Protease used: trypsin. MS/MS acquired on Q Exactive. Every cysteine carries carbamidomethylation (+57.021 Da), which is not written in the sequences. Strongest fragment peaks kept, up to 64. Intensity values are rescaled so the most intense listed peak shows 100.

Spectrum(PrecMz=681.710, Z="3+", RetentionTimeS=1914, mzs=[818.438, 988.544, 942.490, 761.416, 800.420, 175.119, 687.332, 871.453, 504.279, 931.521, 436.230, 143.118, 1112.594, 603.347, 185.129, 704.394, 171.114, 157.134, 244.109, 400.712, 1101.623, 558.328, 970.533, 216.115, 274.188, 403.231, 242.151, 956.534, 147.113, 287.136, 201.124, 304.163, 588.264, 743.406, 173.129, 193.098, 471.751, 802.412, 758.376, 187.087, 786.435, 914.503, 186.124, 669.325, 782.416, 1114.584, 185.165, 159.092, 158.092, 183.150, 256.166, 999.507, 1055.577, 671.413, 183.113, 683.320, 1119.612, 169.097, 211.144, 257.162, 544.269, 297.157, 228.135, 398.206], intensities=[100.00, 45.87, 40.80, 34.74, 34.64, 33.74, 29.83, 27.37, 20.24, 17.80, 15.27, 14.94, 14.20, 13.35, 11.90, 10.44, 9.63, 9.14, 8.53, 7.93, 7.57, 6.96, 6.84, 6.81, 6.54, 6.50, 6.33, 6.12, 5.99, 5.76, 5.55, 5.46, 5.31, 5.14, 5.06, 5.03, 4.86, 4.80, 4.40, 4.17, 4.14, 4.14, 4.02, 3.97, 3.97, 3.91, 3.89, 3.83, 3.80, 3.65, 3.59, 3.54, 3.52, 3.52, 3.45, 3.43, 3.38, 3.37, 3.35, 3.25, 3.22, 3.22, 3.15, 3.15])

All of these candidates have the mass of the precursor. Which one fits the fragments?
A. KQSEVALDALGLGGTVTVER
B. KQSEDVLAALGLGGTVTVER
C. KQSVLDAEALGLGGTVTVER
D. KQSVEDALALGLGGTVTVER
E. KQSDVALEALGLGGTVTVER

(B)
Ion matches (b and y): 18 for A, 22 for B, 18 for C, 20 for D and 19 for E.

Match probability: 99%
Assignments: 143.118 is int LG-CO, 157.134 is int LA-CO, 158.092 is y1-NH3, 171.114 is int LG, 173.129 is int TV-CO, 175.119 is y1, 183.113 is int TV-H2O, 185.129 is int LA, 201.124 is int TV, 228.135 is int GLG, 242.151 is int ALG, 256.166 is int LAA, 257.162 is b2, 287.136 is y2-NH3, 304.163 is y2, 400.712 is b7++, 403.231 is y3, 436.230 is b8++, 471.751 is b9++, 504.279 is y4, 588.264 is b5, 603.347 is y5, 669.325 is b6-H2O, 687.332 is b6, 704.394 is y6, 743.406 is y7-H2O, 761.416 is y7, 800.420 is b7, 818.438 is y8, 871.453 is b8, 914.503 is y9-NH3, 931.521 is y9, 942.490 is b9, 970.533 is y10-H2O, 988.544 is y10, 1055.577 is b10, 1101.623 is y11, 1112.594 is b11